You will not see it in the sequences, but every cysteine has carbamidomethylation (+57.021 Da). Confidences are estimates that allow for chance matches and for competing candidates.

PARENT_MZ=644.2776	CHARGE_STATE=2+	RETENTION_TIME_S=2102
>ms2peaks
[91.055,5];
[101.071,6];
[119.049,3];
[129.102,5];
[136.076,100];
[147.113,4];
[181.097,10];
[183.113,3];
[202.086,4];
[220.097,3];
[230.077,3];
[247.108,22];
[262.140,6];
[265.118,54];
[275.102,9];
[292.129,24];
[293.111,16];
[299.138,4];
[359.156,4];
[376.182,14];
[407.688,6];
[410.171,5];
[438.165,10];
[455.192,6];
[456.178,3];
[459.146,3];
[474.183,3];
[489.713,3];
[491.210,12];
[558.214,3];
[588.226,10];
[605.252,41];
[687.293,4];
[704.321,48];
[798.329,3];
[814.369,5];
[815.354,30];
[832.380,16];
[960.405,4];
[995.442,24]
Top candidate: EYYQVNDNDK
Match confidence: very strong, 99%
Error: -0.7 ppm | Bond coverage: 8 of 9 | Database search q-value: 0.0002 | Species: Segatella baroniae
Peak assignments: 101.071 [imm Q]; 129.102 [y1-H2O]; 136.076 [imm Y]; 147.113 [y1]; 230.077 [internal ND]; 262.140 [y2]; 265.118 [a2]; 275.102 [b2-H2O]; 292.129 [internal YQ]; 293.111 [b2]; 359.156 [y3-NH3]; 376.182 [y3]; 407.688 [y7-H2O^2]; 438.165 [b3-H2O]; 455.192 [internal YYQ]; 456.178 [b3]; 459.146 [internal NDND]; 474.183 [y4-NH3]; 489.713 [y8-NH3^2]; 491.210 [y4]; 588.226 [y5-NH3]; 605.252 [y5]; 687.293 [y6-NH3]; 704.321 [y6]; 814.369 [y7-H2O]; 815.354 [y7-NH3]; 832.380 [y7]; 995.442 [y8]

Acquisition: The origin of the sample is Segatella baroniae B14. Experimental condition: strain: B14; material: cells; medium: M2-B. Proteins were digested with trypsin. Measured on Q Exactive HF (HCD).